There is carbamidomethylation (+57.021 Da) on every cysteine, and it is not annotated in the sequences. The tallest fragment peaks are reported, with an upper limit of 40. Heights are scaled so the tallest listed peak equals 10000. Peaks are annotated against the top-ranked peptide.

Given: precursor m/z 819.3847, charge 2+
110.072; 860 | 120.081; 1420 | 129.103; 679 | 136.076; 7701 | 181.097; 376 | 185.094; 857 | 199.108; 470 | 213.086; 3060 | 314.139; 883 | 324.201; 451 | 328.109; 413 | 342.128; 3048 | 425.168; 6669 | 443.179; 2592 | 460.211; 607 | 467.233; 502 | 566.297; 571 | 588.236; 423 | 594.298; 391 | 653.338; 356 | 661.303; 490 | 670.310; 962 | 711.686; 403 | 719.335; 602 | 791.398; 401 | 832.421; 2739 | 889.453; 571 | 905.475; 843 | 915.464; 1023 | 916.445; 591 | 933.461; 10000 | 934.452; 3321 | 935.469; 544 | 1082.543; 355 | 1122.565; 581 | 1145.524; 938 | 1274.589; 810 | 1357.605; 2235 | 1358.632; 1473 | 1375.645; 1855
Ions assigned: 460.211 -> y8^2 | 719.335 -> b6 | 832.421 -> b7
Candidates, best first: {"KCELSTLCDGGELR": "60%"}

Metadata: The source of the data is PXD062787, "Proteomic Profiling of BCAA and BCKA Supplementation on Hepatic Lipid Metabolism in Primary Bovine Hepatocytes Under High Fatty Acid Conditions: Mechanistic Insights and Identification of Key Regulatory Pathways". Species: Bos taurus. The sample: material: primary hepatocytes; treatment: BCAA supplementation (33% extra valine, leucine, isoleucine); medium: serum-free medium mimicking early postpartum plasma with 1 mM fatty acids; time: 72 h. The digest was prepared with trypsin. Source instrument: Q Exactive.